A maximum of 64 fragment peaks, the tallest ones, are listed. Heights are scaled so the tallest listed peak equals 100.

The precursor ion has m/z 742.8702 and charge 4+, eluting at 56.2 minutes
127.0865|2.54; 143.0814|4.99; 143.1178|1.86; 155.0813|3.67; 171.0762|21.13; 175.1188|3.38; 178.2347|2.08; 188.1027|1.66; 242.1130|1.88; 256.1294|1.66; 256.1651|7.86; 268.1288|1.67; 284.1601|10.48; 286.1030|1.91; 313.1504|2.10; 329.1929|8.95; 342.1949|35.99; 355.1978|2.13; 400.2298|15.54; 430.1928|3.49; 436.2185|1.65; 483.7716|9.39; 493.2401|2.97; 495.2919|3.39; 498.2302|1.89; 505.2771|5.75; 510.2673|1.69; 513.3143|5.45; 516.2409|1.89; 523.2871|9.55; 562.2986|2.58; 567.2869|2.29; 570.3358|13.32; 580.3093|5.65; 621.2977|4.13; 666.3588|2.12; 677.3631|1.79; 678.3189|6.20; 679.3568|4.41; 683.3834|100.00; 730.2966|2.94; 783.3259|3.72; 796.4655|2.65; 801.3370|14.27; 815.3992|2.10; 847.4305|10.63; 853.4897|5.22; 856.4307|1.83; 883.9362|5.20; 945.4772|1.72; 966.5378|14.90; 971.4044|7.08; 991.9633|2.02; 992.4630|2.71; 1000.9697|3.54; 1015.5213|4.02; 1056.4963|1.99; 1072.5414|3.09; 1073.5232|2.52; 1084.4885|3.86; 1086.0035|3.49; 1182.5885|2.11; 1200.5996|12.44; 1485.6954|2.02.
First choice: unknown
Neutral mass: 2967.452 Da

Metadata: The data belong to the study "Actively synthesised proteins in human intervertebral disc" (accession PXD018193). The sample is from Homo sapiens. The peptides come from proteins digested with trypsin. Fragmentation: HCD; instrument: Orbitrap Fusion Lumos.